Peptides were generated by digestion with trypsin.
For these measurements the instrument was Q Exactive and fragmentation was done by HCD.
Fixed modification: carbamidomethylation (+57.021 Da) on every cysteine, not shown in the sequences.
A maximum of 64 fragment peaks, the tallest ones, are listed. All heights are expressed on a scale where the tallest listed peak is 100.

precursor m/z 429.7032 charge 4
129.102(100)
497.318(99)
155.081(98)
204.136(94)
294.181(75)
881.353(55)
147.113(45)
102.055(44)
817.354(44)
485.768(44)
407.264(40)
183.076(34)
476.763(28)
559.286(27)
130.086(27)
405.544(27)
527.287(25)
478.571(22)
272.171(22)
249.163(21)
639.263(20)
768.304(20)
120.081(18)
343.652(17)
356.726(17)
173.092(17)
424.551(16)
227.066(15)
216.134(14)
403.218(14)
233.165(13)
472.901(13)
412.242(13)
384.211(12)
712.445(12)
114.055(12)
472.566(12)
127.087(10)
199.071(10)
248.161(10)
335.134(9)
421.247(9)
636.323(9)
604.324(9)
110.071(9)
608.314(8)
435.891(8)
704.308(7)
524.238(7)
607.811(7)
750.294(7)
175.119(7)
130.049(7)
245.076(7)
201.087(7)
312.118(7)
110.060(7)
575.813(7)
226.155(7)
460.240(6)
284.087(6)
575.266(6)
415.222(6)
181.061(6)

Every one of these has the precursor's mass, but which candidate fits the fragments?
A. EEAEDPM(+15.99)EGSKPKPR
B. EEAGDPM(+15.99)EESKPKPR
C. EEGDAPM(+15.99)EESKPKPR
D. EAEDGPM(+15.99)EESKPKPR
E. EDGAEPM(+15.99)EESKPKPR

Option D: EAEDGPM(+15.99)EESKPKPR. Tally of matched b and y ions: 6 for A, 11 for B, 11 for C, 14 for D and 12 for E.

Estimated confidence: high, 99%
Marked peaks: 497.318 is y4; 102.055 is a1; 485.768 is y8^2+; 183.076 is b2-H2O; 476.763 is y8-H2O^2+; 559.286 is y9^2+; 405.544 is y10^3+; 527.287 is y9-CH4SO^2+; 272.171 is y2; 249.163 is y4^2+; 356.726 is y6^2+; 173.092 is a2; 424.551 is y11^3+; 412.242 is y7-H2O^2+; 712.445 is y6; 421.247 is y7^2+; 636.323 is y11^2+; 604.324 is y11-CH4SO^2+; 608.314 is y10^2+ iso1; 607.811 is y10^2+; 175.119 is y1; 201.087 is b2; 312.118 is b3-H2O; 575.813 is y10-CH4SO^2+